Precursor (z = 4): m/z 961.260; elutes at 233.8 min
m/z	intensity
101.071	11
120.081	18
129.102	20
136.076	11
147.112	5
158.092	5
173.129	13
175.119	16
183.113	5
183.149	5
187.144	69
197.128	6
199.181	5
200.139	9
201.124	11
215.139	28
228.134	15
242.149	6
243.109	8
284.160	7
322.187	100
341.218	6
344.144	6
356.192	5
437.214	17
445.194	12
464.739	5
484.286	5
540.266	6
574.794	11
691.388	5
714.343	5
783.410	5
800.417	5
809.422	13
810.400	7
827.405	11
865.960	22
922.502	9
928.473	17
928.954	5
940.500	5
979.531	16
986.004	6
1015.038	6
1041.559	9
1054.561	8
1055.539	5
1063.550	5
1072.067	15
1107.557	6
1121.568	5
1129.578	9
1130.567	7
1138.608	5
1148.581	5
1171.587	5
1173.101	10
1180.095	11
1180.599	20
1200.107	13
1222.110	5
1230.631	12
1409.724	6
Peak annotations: 175.12 (y1 +R) | 322.19 (y2 +F) | 437.21 (y3 +D) | 1148.58 (y10) | 574.79 (y10 2+) | 809.42 (y14 2+) | 865.96 (y15 2+ +L) | 922.50 (y16 2+ +I) | 979.53 (y17 2+ +N) | 1015.04 (y18 2+ +A) | 1072.07 (y19 2+ +N) | 1129.58 (y20 2+ +D) | 1180.10 (y21 2+ +T) | 1230.63 (y22 2+ +T) | 215.14 (b2 +TI) | 445.19 (b4 +DD) | 800.42 (b7 +LKN) | 928.47 (b8 +Q) | 464.74 (b8 2+) | 1041.56 (b9 +I) | 691.39 (b12 2+ +LNL) | 158.09 (y1-NH3) | 1130.57 (y10-H2O) | 1063.55 (y19-NH3 2+) | 1171.59 (y21-NH3 2+) | 1222.11 (y22-NH3 2+) | 197.13 (b2-H2O) | 540.27 (b5-H2O) | 187.14 (a2) | 200.14 (LN-CO internal) | 228.13 (LN internal) | 242.15 (QI internal) | 243.11 (NQ internal) | 341.22 (ILN internal) | 344.14 (IDD internal) | 356.19 (NQI internal) | 484.29 (LKNQ internal) | 101.07 (immonium Q) | 120.08 (immonium F) | 1180.60 (y21 2+ isotope)
Match: TIDDLKNQILNLTTDNANILLQIDNARLAADDFR via the M+1 peak
Match probability: 90%
PTMs: none
Share of listed intensity explained: 75%
Protein: Keratin, type I cytoskeletal 10 (KRT10, P13645)
Location: 202-235
Species: Homo sapiens
Order not fixed by the main ion series: T1-I2, L5-N7, L10-L12, L21-D24, N25-D31

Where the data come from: The origin of the sample is Homo sapiens. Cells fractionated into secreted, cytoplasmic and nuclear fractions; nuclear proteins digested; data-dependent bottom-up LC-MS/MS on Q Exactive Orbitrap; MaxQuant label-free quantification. The sample: material: primary fibroblasts; treatment: untreated control; extract: nuclear protein fraction; method: LC-MS/MS Q Exactive, data-dependent, label-free. Peptides were generated by digestion with trypsin. Dissociation method: HCD.